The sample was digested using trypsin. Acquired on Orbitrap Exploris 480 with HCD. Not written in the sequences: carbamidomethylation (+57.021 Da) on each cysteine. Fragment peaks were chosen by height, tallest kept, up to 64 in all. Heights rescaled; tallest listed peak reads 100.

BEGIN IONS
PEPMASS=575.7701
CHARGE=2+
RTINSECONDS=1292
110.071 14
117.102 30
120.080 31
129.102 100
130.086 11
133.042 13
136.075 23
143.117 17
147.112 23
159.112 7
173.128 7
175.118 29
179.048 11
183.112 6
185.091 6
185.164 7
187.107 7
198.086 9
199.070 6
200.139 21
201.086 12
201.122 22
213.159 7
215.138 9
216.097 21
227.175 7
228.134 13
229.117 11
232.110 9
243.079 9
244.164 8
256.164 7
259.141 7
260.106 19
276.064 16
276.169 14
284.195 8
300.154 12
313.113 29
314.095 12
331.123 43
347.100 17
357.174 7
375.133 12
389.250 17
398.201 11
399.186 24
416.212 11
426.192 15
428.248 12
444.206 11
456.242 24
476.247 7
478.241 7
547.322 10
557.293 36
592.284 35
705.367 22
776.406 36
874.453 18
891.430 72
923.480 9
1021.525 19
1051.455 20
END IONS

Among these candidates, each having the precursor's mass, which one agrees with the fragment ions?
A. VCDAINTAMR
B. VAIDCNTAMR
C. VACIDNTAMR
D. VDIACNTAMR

Answer: A

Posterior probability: 99%
Fragment assignments:
133.042,immonium C(cam)
175.118,y1
232.110,a2
260.106,b2
300.154,internal DAI
347.100,internal CDA
375.133,b3
478.241,y4
592.284,y5
705.367,y6
776.406,y7
891.430,y8
1051.455,y9